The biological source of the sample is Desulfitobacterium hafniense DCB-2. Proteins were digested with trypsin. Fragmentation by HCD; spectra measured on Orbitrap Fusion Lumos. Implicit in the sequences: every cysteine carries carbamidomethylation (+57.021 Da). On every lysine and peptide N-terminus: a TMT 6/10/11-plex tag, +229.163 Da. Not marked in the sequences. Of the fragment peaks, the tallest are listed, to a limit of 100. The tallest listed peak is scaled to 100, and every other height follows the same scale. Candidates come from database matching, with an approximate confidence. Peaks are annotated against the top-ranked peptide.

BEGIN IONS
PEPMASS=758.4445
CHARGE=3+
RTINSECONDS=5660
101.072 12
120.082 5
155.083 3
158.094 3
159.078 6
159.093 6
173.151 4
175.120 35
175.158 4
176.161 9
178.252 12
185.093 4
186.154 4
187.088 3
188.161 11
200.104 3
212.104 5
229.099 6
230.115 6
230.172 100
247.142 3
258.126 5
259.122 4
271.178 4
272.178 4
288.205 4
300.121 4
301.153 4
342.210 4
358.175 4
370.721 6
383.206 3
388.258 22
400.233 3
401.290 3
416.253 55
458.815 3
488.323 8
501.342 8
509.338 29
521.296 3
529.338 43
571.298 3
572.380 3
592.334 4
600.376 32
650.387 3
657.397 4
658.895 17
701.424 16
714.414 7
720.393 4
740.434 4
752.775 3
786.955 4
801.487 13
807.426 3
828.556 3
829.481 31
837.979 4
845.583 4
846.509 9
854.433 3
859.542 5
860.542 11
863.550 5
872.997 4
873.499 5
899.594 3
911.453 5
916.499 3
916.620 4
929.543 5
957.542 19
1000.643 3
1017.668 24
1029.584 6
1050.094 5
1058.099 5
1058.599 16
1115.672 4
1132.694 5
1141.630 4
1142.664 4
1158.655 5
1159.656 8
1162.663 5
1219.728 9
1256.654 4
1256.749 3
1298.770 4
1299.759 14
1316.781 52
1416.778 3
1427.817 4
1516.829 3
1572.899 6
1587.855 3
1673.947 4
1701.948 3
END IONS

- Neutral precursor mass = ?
  A neutral mass of 2272.312 Da follows from (m/z − 1.00728) × 3.

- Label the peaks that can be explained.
  175.120: y1
288.205: y2
401.290: y3
488.323: y4
845.583: y5
916.620: y6
458.815: y6^2+
1017.668: y7
509.338: y7^2+
1132.694: y8
1219.728: y9
1316.781: y10
658.895: y10^2+
1572.899: y13
786.955: y13^2+
1673.947: y14
872.997: y15^2+
929.543: y16^2+
416.253: b1
529.338: b2
600.376: b3
701.424: b4
829.481: b6
957.542: b7
1141.630: b9
1256.654: b10
158.094: y1-NH3
271.178: y2-NH3
828.556: y5-NH3
899.594: y6-NH3
1000.643: y7-NH3
1115.672: y8-NH3
1298.770: y10-H2O
1299.759: y10-NH3
650.387: y10-NH3^2+
1427.817: y11-NH3
714.414: y11-NH3^2+
740.434: b5-H2O
388.258: a1
501.342: a2
572.380: a3
801.487: a6
752.775: precursor-NH3^3+
159.078: int TG
185.093: int PS
200.104: int AQ
212.104: int ATG-H2O
230.115: int ATG
300.121: int PSD
301.153: int ATGA
358.175: int TGAQ
101.072: immonium Q
159.093: immonium W
230.172: whole tag
873.499: y15^2+ isotope

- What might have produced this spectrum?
  1. WLATGAQPSDTAKSLLR (almost certain)

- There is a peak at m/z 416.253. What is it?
  Identity of m/z 416.253: b1 - the first residue (W), charge 1+.

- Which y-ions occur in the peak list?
  y1, y2, y3, y4, y5, y6, y7, y8, y9, y10, y13, y14, y15 and y16.

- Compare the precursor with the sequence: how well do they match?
  From the calculated m/z, 758.4388, an error of +7.5 ppm follows.

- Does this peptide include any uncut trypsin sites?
  Yes; the enzyme missed 1, after K13.